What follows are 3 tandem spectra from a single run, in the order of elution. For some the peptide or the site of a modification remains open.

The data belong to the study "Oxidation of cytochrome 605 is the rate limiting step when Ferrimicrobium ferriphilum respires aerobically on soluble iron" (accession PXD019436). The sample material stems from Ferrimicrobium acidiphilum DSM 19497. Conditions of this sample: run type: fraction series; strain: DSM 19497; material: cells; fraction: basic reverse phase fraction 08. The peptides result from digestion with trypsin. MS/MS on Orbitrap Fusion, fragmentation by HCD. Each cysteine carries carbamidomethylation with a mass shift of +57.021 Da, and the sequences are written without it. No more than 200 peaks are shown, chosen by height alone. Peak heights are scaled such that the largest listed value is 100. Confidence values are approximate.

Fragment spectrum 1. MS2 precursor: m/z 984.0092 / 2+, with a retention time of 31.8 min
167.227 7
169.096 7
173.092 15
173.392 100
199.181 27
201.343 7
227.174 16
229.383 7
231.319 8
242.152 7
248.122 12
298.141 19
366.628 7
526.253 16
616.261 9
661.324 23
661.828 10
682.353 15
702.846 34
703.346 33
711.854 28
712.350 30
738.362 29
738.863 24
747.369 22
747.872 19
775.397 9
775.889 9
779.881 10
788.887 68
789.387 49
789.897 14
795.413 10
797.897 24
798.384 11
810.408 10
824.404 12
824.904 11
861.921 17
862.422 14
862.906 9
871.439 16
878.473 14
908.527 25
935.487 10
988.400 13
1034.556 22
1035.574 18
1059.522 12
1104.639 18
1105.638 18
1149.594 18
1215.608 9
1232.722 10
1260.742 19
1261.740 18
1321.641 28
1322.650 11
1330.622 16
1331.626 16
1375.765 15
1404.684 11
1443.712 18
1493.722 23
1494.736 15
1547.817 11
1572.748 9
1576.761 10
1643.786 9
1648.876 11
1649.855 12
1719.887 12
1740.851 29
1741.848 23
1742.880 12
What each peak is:
ion	m/z
a2	199.181
b2	227.174
y3	248.122
int. PAE	298.141
int. PAEID	526.253
int. PAEIDR	682.353
y18-H2O++	861.921
y18-H2O++ 13C	862.422
b8	908.527
b10	1104.639
b10 13C	1105.638
y13	1215.608
b12	1260.742
b12 13C	1261.740
y14	1330.622
y14 13C	1331.626
b13	1375.765
y15	1443.712
b15	1547.817
y16	1572.748
y17	1643.786
b16	1648.876
b17	1719.887
y18	1740.851
y18 13C	1741.848
Suggested sequence: LLPAEIDRPVGVDGDTATAG [0.99]
Calculated monoisotopic mass: 1966.0007 Da; Error: +1.6 ppm; Order taken from the database: P9-V10, G11-V12, G14-D15, T18-G20

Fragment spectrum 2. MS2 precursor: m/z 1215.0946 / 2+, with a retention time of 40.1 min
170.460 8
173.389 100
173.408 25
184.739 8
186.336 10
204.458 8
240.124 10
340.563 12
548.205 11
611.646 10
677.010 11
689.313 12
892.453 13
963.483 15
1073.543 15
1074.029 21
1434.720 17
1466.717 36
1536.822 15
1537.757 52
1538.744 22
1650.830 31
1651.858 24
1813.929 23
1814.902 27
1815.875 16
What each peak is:
ion	m/z
b8	892.453
b9	963.483
y13	1466.717
y14	1537.757
y15	1650.830
y16	1813.929
Suggested sequence: SQATEVYLATDTYEADALLQAR [0.60]

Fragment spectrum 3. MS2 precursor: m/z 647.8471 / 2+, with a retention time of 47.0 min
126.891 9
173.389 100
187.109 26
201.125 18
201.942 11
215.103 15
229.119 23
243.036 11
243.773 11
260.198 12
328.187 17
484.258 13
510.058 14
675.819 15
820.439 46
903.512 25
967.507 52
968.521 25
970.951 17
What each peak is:
ion	m/z
a2	201.125
b2	229.119
y2	260.198
b3	328.187
y7++	484.258
y6	820.439
y7-CH4SO	903.512
y7	967.507
Suggested sequence: DLVFWM(ox)NLLK [0.45]; DVIFWM(ox)NLLK [0.40]
The fragments do not clearly separate these candidates.